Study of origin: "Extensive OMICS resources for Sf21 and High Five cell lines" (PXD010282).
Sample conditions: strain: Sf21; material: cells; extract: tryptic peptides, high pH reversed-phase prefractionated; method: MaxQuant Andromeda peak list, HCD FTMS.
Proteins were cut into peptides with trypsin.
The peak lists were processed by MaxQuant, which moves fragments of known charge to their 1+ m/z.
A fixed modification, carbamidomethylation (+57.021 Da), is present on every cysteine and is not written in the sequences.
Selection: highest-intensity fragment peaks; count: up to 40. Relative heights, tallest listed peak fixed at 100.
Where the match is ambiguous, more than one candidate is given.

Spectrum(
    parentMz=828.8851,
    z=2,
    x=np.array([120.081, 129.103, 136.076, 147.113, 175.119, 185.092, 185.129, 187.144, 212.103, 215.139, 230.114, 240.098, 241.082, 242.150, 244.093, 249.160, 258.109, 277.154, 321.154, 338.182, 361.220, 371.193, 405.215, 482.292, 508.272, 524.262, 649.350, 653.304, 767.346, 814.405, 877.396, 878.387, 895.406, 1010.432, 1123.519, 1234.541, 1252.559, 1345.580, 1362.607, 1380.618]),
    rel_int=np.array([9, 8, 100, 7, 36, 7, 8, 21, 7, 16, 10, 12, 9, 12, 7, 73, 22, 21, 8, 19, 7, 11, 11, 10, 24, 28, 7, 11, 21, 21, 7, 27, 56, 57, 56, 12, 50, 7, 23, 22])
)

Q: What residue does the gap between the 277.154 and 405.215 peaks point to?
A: Gap of 128.061 observed, consistent with residue mass 128.059 for glutamine (Q).

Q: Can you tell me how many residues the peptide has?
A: Length: 12 residues.

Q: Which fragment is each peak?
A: 136.076 -> imm(Y), 175.119 -> y1, 230.114 -> int(QE-CO), 240.098 -> int(QE-H2O), 242.150 -> int(LQ), 244.093 -> int(DQ), 249.160 -> a2, 258.109 -> int(QE), 277.154 -> b2, 321.154 -> y2-NH3, 338.182 -> y2, 371.193 -> int(LQE), 405.215 -> b3, 524.262 -> y3, 653.304 -> y4, 767.346 -> y5, 877.396 -> y6-H2O, 878.387 -> y6-NH3, 895.406 -> y6, 1010.432 -> y7, 1123.519 -> y8, 1234.541 -> y9-H2O, 1252.559 -> y9, 1362.607 -> y10-H2O, 1380.618 -> y10

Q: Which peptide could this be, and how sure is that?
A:
#1 YLQELDQNEWYR: 99%

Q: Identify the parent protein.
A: Protein-L-histidine N-pros-methyltransferase-like isoform X1 (LOC126910660, A0A9R0DLJ6, Spodoptera frugiperda), residues 96 to 107.

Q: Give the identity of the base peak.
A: The signal at m/z 136.076 is annotated imm(Y): the immonium ion of tyrosine.